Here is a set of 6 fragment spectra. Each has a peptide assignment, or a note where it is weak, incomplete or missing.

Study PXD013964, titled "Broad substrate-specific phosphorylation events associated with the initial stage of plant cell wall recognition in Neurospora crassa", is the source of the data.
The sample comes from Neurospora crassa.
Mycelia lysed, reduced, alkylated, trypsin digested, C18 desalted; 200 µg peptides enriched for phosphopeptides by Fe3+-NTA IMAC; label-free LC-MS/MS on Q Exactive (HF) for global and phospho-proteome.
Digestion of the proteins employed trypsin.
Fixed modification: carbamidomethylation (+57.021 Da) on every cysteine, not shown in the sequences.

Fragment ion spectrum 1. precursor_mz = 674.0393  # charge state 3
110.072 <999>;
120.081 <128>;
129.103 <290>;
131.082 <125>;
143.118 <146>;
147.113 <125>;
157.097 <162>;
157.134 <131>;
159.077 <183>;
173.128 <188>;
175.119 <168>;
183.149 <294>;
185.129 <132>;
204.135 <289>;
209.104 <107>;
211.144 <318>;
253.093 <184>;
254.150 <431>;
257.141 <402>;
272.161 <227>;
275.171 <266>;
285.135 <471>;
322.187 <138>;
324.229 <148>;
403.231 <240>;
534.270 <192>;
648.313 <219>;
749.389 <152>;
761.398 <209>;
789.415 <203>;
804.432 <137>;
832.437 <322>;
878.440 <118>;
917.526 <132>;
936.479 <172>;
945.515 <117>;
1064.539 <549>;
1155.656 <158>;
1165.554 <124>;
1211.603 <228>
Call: ASLAAAHDKPLIALNMGAAGK
Probability correct: 0.99
Also possible: none close
Formula: C88H150N26O26S
Mass error: +1.3 ppm
Explained intensity: 61%
Species: Neurospora crassa
Order taken from the database: A1-S2, A4-K9, P10-L11, G17-A18
Fragment ions: 110.072 H immonium | 129.103 y1-H2O | 131.082 a2 | 147.113 y1 | 157.134 int(LA-CO) | 159.077 b2 | 183.149 int(PL-CO) | 185.129 int(LA) | 204.135 y2 | 209.104 int(AH) | 211.144 int(PL) | 253.093 int(HD) | 254.150 b3-H2O | 272.161 b3 | 275.171 y3 | 324.229 int(PLI) | 403.231 y5 | 534.270 y6 | 648.313 y7 | 761.398 y8 | 832.437 y9 | 945.515 y10 | 1155.656 y12

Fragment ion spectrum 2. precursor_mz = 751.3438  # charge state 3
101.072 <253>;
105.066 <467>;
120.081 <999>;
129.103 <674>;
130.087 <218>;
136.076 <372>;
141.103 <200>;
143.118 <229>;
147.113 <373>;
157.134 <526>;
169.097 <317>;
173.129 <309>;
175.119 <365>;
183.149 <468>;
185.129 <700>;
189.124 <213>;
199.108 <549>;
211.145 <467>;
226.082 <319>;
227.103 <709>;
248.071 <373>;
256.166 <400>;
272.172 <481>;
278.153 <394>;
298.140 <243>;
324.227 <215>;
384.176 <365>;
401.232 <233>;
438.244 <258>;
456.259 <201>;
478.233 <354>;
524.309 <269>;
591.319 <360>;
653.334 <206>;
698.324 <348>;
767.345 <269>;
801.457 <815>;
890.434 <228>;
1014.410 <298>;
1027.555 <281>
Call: SCS[Phospho]PNNRTDIPEPIIAEMK
Probability correct: 0.80
Also possible: SCSPNNRT[Phospho]DIPEPIIAEMK, probability 0.10
The fragments leave the site open.
Species: Neurospora crassa
Fragment ions for the leading candidate: 129.103 y1-H2O | 130.087 y1-NH3 | 147.113 y1 | 248.071 b2 | 278.153 y2 | 324.227 int(PII) | 401.232 y7++ | 478.233 y4 | 524.309 int(PIIAE) | 591.319 y5 | 698.324 int(PNNRTD) | 801.457 y7 | 1014.410 b9-H3PO4 | 1027.555 y9

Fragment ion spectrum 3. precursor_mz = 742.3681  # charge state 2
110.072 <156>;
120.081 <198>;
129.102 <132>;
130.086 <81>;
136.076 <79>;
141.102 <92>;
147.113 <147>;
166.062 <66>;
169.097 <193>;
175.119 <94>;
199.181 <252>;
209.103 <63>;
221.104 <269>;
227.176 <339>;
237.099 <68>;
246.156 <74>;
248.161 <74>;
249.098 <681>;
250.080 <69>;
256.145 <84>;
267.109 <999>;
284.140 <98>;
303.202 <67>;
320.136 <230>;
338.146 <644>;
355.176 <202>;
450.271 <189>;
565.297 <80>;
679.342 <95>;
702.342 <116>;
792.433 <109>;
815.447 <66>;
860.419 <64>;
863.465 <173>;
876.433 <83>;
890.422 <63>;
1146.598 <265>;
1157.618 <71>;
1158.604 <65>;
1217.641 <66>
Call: EHAPWALNDFGVK
Probability correct: 0.99
Also possible: none close
Formula: C69H98N18O19
Mass error: -2.6 ppm
Explained intensity: 73%
Species: Neurospora crassa
Order taken from the database: E1-H2, P4-W5, G11-V12
Fragment ions: 110.072 H immonium | 120.081 F immonium | 129.102 y1-H2O | 130.086 y1-NH3 | 141.102 int(AP-CO) | 147.113 y1 | 169.097 int(AP) | 209.103 int(HA) | 249.098 b2-H2O | 256.145 int(PW-CO) | 267.109 b2 | 284.140 int(PW) | 303.202 y3 | 320.136 b3-H2O | 338.146 b3 | 355.176 int(APW) | 450.271 y4 | 565.297 y5 | 679.342 y6 | 792.433 y7 | 863.465 y8 | 1146.598 y10 | 1217.641 y11

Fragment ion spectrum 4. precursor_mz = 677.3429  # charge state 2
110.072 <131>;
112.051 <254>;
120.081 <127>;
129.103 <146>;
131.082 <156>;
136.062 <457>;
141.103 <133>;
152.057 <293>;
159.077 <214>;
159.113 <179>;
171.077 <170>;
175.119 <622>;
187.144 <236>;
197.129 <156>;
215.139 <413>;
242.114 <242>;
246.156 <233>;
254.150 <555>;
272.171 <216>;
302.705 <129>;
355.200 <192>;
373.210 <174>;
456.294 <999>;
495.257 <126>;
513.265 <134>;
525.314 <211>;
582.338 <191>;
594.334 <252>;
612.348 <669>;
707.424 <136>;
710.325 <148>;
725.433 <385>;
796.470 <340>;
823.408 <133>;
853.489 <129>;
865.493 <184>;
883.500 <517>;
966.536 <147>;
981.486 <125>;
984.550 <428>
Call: GTITSAISS[Phospho]PIAR
Probability correct: 0.98
Also possible: none close
Formula: C54H97N16O22P
Mass error: +0.8 ppm
Explained intensity: 66%
Species: Neurospora crassa
Order taken from the database: G1-T2, I3-T4, S5-A6, S8-S9, P10-I11
Fragment ions: 131.082 a2 | 159.077 b2 | 175.119 y1 | 187.144 int(TI-CO) | 197.129 int(TI-H2O) | 215.139 int(TI) | 246.156 y2 | 254.150 b3-H2O | 355.200 b4-H2O | 373.210 b4 | 456.294 y4 | 513.265 b6-H2O | 525.314 y5-H3PO4 | 612.348 y6-H3PO4 | 710.325 y6 | 725.433 y7-H3PO4 | 796.470 y8-H3PO4 | 823.408 y7 | 883.500 y9-H3PO4 | 981.486 y9 | 984.550 y10-H3PO4

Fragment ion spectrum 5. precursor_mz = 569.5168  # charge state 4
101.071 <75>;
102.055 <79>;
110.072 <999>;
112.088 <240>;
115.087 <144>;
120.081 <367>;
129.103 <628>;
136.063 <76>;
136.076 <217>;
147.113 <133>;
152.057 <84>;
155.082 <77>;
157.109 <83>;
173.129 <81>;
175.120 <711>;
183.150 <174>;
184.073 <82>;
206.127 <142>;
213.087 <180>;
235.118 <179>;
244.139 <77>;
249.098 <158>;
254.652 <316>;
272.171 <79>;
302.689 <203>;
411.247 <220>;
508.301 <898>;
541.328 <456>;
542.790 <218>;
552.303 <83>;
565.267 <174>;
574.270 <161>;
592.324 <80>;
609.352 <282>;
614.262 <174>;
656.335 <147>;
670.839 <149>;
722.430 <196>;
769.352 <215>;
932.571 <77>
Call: EHTRS[Phospho]SAGRNS[Phospho]PLLTPHVR
Probability correct: 0.30
Also possible: EHTRSS[Phospho]AGRNS[Phospho]PLLTPHVR, probability 0.30; EHT[Phospho]RSSAGRNS[Phospho]PLLTPHVR, probability 0.15; EHTRS[Phospho]S[Phospho]AGRNSPLLTPHVR, probability 0.05; something unlisted, probability 0.20
The fragments leave the site open.
Species: Neurospora crassa
Fragment ions for the leading candidate: 102.055 a1 | 110.072 H immonium | 112.088 R-NH3 immonium | 157.109 y1-H2O | 175.120 y1 | 206.127 y3++ | 235.118 int(PH) | 249.098 b2-H2O | 254.652 y4++ | 411.247 y3 | 508.301 y4 | 565.267 precursor-NH3++++ | 592.324 y5-NH3 | 609.352 y5 | 722.430 y6 | 932.571 y8

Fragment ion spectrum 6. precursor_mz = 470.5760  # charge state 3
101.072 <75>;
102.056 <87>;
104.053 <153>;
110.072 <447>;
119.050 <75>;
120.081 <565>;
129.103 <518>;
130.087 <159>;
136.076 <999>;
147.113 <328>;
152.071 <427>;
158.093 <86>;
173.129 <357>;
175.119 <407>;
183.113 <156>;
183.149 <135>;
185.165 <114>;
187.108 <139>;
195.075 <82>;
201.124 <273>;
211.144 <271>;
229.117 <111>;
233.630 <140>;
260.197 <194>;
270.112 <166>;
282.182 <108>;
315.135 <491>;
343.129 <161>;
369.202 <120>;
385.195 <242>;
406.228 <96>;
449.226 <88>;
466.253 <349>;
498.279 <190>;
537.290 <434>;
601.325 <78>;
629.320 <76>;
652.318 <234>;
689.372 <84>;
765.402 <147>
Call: RNNLMFVETSAK
Probability correct: 0.90
Also possible: none close
Formula: C60H100N18O19S
Mass error: -5.0 ppm
Explained intensity: 30%
Species: Neurospora crassa
Order taken from the database: R1-N3, F6-E8, T9-A11
Fragment ions: 102.056 E immonium | 104.053 M immonium | 120.081 F immonium | 129.103 y1-H2O | 130.087 y1-NH3 | 147.113 y1 | 201.124 y2-NH3 | 385.195 b3 | 406.228 y4 | 498.279 b4 | 601.325 a5 | 629.320 b5